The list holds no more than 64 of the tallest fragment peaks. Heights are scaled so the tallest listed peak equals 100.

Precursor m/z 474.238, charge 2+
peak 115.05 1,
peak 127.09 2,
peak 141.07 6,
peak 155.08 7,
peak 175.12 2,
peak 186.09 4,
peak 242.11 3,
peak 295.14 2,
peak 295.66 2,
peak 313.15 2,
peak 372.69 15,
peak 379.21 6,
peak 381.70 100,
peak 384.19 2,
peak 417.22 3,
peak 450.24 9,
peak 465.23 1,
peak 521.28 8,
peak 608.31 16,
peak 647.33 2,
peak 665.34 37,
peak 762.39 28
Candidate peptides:
1. GGAPGSAAGFR, 99%
Calculated monoisotopic mass: 946.4621 Da; Backbone bonds with an ion: 8 of 10; Residues whose order the peaks leave open: G9-F10
Peak annotations: b2+ = 115.05, internal PG-CO = 127.09, internal PG = 155.08, y1+ = 175.12, b3+ = 186.09, internal PGS = 242.11, y6-H2O++ = 295.66, internal APGS = 313.15, y8-H2O++ = 372.69, y3+ = 379.21, y8++ = 381.70, internal PGSAA = 384.19, y9++ = 417.22, y4+ = 450.24, precursor-H2O++ = 465.23, y5+ = 521.28, y6+ = 608.31, y7-H2O+ = 647.33, y7+ = 665.34, y8+ = 762.39

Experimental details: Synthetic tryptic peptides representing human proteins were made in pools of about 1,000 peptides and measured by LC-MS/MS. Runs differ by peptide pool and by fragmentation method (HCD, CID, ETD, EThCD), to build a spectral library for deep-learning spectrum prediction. Recorded for this sample: run type: standard; material: synthetic tryptic peptide pool. Acquisition details: instrument Orbitrap Fusion ETD, fragmentation HCD. The sample consists of synthetic peptides.